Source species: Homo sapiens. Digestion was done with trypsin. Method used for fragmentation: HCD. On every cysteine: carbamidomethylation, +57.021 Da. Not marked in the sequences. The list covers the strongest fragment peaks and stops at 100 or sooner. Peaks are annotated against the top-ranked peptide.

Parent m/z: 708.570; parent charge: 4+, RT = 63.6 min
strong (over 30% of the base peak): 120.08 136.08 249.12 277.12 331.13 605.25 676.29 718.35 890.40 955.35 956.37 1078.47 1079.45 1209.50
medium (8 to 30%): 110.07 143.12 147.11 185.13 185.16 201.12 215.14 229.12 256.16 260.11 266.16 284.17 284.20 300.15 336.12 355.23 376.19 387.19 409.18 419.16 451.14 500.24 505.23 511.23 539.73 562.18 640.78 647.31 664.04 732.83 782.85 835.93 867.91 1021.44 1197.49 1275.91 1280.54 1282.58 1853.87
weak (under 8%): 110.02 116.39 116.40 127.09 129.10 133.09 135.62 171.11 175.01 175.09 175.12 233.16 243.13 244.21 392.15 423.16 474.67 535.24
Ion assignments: 110.07: Imm-H, 120.08: Imm-F, 129.10: y1-H2O, 136.08: Imm-Y, 143.12: AV-CO internal, 147.11: y1, 171.11: AV internal, 185.13: LA internal, 201.12: EV-CO internal, 215.14: LE-CO internal, 229.12: EV internal, 243.13: LE internal, 249.12: a2, 256.16: LAA internal, 260.11: AMG internal, 266.16: y2-H2O, 277.12: b2, 284.17: y2, 284.20: AVL internal, 300.15: EAV internal, 336.12: DGY internal, 355.23: AVLA internal, 376.19: b3, 451.14: DGYD internal, 500.24: y4, 505.23: b4, 511.23: y9++, 539.73: y10++, 605.25: y11++, 640.78: y12++, 647.31: y5, 676.29: y13++, 718.35: y6, 732.83: y14++, 890.40: y8, 955.35: b8, 1021.44: y9, 1078.47: y10, 1197.49: b10, 1209.50: y11, 1280.54: y12
Peptide: FEVEDGYDLEAVLAAMGMGDAFSEHK
Posterior probability: 0.99
Close rivals: none found
Mods: none
Elemental formula: C124H183N29O43S2
Species: Homo sapiens
Measured neutral mass: 2830.251 Da